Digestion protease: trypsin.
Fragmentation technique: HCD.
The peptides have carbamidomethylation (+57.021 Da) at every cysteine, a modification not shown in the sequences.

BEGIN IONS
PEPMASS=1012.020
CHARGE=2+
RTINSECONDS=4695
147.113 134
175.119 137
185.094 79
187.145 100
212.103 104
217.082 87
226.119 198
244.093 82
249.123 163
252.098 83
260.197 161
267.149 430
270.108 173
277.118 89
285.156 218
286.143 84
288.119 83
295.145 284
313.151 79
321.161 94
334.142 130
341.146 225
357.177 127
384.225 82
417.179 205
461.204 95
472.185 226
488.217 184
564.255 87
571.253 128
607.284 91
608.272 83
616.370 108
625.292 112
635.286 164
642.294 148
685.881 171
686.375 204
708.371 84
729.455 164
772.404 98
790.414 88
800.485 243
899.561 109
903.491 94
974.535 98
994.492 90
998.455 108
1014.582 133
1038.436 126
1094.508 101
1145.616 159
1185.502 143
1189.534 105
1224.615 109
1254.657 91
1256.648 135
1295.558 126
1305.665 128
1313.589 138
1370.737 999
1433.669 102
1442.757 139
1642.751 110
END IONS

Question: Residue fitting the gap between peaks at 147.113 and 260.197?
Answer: The two peaks differ by 113.084; this matches leucine or isoleucine (L/I), residue mass 113.084.

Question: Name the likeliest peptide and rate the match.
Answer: FFEGTAPQMDVALNEILK
Reliability: 0.99

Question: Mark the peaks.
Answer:
m/z 147.113: y1+
m/z 260.197: y2+
m/z 267.149: a2+
m/z 270.108: int. EGT-H2O
m/z 286.143: int. DVA
m/z 288.119: int. EGT
m/z 295.145: b2+
m/z 334.142: int. FEG
m/z 357.177: int. LNE
m/z 417.179: int. MDVA
m/z 472.185: int. PQMD
m/z 564.255: b5-H2O+
m/z 571.253: int. PQMDV
m/z 616.370: y5+
m/z 635.286: b6-H2O+
m/z 642.294: int. PQMDVA
m/z 685.881: y12++
m/z 729.455: y6+
m/z 800.485: y7+
m/z 899.561: y8+
m/z 1014.582: y9+
m/z 1145.616: y10+
m/z 1256.648: y11-NH3+
m/z 1370.737: y12+

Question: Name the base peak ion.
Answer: The peak at m/z 1370.737 belongs to y12+, i.e. the last 12 residues (PQMDVALNEILK), charge 1+.

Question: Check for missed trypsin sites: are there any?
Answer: None were missed.

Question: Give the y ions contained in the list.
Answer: y1, y2, y5, y6, y7, y8, y9, y10 and y12.